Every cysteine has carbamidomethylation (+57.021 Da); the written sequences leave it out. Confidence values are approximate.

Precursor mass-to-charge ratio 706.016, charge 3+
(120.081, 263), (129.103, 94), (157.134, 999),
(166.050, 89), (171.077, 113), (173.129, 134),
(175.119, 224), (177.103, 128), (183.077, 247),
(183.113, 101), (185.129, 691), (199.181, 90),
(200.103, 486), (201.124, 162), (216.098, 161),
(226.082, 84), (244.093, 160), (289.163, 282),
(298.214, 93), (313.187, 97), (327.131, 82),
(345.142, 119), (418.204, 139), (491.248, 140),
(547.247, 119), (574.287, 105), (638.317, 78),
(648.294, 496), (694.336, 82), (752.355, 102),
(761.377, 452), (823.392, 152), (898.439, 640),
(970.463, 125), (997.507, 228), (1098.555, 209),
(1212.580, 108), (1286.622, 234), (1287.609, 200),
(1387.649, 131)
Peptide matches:
#1 ALISTNETGMTVHLTEENR (prob. 0.99)
Modified residues: none
Chemical formula: C87H146N26O33S
Explained intensity: 69%
Backbone bonds with an ion: 13 of 18
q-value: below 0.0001
Explained peaks: {"157.134": "a2", "185.129": "b2", "898.439": "y7", "648.294": "y5", "761.377": "y6", "289.163": "y2", "1286.622": "y11", "997.507": "y8", "175.119": "y1", "1098.555": "y9", "201.124": "internal-IS", "216.098": "internal-TN", "244.093": "internal-NE", "418.204": "y3", "173.129": "internal-IS-CO", "547.247": "y4", "345.142": "internal-TNE", "1212.580": "y10-NH3", "183.113": "internal-IS-H2O", "298.214": "b3", "226.082": "internal-NE-H2O", "327.131": "internal-TNE-H2O", "694.336": "y12^2+"}
Further peaks fit a co-eluting peptide: AQLEFANFSQEK, charge 2, m/z 706.35; its peaks: b2 200.103, b3 313.187, y4 491.248, y5 638.317, y6 752.355, y7 823.392, y8 970.463

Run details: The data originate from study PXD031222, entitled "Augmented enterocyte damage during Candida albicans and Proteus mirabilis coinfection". The study's record names Candida albicans and Proteus mirabilis HI4320. Sample conditions: strain: HI4320; medium: KBM cell culture medium; treatment: none (unconditioned medium); time: 5 h. Cleavage enzyme: trypsin. The peptides were measured on Q Exactive HF.